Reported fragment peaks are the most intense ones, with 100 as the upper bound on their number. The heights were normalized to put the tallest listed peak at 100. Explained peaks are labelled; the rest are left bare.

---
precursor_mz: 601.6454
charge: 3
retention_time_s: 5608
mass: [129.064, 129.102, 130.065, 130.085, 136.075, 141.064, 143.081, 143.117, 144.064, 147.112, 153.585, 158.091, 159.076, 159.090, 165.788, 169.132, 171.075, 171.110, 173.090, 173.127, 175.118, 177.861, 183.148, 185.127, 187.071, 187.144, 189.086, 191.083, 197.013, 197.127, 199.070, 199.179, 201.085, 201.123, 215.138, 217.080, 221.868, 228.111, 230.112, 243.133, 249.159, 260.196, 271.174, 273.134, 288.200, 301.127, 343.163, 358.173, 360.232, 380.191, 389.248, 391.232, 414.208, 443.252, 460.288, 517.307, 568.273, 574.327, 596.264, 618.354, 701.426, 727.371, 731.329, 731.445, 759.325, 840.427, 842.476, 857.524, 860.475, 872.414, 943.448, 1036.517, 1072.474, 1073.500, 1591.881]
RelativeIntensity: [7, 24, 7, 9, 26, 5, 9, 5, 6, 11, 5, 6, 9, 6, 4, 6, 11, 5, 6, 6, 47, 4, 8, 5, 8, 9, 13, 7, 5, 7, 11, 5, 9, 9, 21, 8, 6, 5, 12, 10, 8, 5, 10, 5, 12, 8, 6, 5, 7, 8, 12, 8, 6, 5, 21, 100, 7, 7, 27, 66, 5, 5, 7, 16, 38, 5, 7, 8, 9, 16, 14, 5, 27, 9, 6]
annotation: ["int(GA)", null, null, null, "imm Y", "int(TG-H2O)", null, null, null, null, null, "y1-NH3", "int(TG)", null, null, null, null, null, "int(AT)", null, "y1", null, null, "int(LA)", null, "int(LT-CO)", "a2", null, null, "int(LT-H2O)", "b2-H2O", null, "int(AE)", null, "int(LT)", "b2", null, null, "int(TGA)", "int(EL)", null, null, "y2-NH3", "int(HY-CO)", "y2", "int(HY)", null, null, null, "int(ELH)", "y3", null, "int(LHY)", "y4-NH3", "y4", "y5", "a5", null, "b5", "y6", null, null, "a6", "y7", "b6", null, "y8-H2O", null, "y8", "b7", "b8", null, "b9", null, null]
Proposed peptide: DTELHYLAELTGATLR
Chance of being right: 99%
Modifications: none
Monoisotopic mass: 1801.9210 Da
Precursor error: -3.7 ppm
Bonds covered: 12 of 15
Protein match: Uncharacterized protein (NITMOv2_4145, A0A0K2GIT5)
Species: Nitrospira moscoviensis
Precursor neutral mass: 1801.914 Da
Order not shown by the fragments: D1-T2, E3-H5

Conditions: This one is from Nitrospira moscoviensis. The enzyme used for digestion was trypsin. Acquired on Q Exactive.